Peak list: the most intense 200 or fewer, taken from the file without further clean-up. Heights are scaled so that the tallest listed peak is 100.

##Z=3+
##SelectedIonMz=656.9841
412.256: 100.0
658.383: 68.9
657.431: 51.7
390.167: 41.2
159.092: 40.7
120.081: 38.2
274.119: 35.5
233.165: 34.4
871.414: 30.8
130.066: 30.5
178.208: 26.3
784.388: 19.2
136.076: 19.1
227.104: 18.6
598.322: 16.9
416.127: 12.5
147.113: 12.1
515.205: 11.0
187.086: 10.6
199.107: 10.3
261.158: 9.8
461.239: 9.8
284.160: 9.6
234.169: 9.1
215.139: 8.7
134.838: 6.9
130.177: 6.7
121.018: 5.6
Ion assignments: y1 +K at 147.11, y4 +PPA at 412.26, y6 +GE at 598.32, y8 +GE at 784.39, y9 +S at 871.41, b2 +FL at 261.16, a2 at 233.17, int. PE-CO at 199.11, int. PE at 227.10, int. WS at 274.12, int. PEY at 390.17, Imm-F at 120.08, Imm-Y at 136.08, Imm-W at 159.09, a2 isotope at 234.17
Assignment: FLPEYVYWSGEGEPPAK
ID confidence: fairly confident
Modifications: none; Molecular formula: C95H129N19O27; Monoisotopic mass: 1967.9305 Da; Precursor mass error: -0.0 ppm; Explained intensity: 63%; Backbone bonds with an ion: 6 of 16; Protein: E3 ubiquitin-protein ligase TRIM33 (LOC113500246, A0A7E5W7Z8); Protein positions: 992-1008; Observed mass: 1967.930 Da

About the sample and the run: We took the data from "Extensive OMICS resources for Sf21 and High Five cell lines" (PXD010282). The study covers Spodoptera frugiperda and Trichoplusia ni. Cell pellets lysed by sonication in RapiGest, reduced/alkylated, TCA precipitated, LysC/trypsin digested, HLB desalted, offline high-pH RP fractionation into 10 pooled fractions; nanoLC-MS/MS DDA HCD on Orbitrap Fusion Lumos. Experimental condition: strain: High Five; material: cells; extract: tryptic peptides, high pH reversed-phase prefractionated; method: MaxQuant Andromeda peak list, HCD FTMS. The protein sample was treated with trypsin for digestion. Fragments with a clear isotope pattern were recalculated as singly charged ions.